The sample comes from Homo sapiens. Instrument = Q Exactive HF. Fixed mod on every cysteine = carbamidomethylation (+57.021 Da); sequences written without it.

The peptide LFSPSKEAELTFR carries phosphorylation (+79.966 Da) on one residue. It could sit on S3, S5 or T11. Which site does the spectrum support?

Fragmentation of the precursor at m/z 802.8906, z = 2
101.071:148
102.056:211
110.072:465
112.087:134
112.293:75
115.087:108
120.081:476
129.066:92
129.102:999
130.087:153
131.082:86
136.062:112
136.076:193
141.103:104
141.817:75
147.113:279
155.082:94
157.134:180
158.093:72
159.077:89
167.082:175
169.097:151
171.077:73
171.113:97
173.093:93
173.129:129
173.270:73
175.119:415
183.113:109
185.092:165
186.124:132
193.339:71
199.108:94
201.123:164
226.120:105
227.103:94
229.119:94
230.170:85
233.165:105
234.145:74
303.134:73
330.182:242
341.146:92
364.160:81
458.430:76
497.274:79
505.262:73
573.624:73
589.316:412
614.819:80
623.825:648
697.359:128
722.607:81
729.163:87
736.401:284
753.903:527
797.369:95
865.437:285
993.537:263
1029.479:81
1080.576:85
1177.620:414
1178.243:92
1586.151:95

Site = S3; peptide = LFS(+79.97)PSKEAELTFR. The signal assigned to y10++ at 589.316, y9+ at 1080.576 and y10+ at 1177.620 is compatible with S3 and not with S5. Checked against y10++ at 589.316, y7+ at 865.437 and y10+ at 1177.620: S3 fits, no fit for T11.

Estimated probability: 99%
Fragment annotation: 102.056 = immonium E, 112.087 = immonium R-NH3, 120.081 = immonium F, 158.093 = y1-NH3+, 175.119 = y1+, 233.165 = a2+, 330.182 = b3-H3PO4+, 497.274 = y8++, 589.316 = y10++, 623.825 = y11-H3PO4++, 697.359 = y12-H3PO4++, 736.401 = y6+, 753.903 = precursor-H3PO4++, 865.437 = y7+, 993.537 = y8+, 1080.576 = y9+, 1177.620 = y10+